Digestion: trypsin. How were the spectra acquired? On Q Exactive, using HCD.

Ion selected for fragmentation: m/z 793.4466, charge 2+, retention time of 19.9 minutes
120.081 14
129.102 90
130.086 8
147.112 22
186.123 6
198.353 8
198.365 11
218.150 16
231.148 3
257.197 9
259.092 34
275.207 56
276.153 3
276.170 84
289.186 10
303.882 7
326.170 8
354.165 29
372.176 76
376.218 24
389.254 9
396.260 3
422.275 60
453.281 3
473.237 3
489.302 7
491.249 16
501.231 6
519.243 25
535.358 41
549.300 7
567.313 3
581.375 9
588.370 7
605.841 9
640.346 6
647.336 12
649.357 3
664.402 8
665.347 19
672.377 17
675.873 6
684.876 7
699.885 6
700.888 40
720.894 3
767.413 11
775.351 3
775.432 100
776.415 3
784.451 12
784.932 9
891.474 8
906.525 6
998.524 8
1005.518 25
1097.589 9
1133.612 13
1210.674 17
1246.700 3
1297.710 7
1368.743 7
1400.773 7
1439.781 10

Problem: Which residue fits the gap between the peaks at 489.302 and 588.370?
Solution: Measured gap 99.068 versus residue mass 99.068: a match to valine (V).

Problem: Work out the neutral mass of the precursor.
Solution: 1584.879 Da = 2 × (m/z − 1.00728).

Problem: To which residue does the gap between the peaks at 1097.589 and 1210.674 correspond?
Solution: Gap: 113.085 | Match: leucine or isoleucine (L/I) | Residue mass: 113.084

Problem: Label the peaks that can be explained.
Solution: y1-18 = 129.102; y1-17 = 130.086; y1 = 147.112; b2 = 186.123; y2 = 218.150; y3 = 289.186; y4 = 376.218; int. KGPL = 396.260; b5 = 453.281; y5 = 489.302; b10-17^2 = 491.249; b11^2 = 549.300; y11^2 = 567.313; b6 = 581.375; y6 = 588.370; b12^2 = 605.841; b13-18^2 = 640.346; b13^2 = 649.357; y13^2 = 672.377; b14-18^2 = 675.873; b14^2 = 684.876; y14^2 = 700.888; parent-17^2 = 784.932; y9 = 891.474; b10 = 998.524; y10 = 1005.518; b11 = 1097.589; y11 = 1133.612; b12 = 1210.674; y12 = 1246.700; b13 = 1297.710; b14 = 1368.743; y14 = 1400.773; b15 = 1439.781

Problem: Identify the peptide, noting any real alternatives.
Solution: GKGPLKNTSDVISAAK (confidence 99%)

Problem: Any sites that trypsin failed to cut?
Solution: Yes, 2: after K2 and K6.

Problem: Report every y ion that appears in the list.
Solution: y1, y2, y3, y4, y5, y6, y9, y10, y11, y12, y13 and y14.

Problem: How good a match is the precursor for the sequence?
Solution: Since the calculated m/z is 793.4490, the error works out to -3.1 ppm.

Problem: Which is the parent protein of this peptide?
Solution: Catenin alpha-1 (CTNNA1, P35221), residues 732 to 747.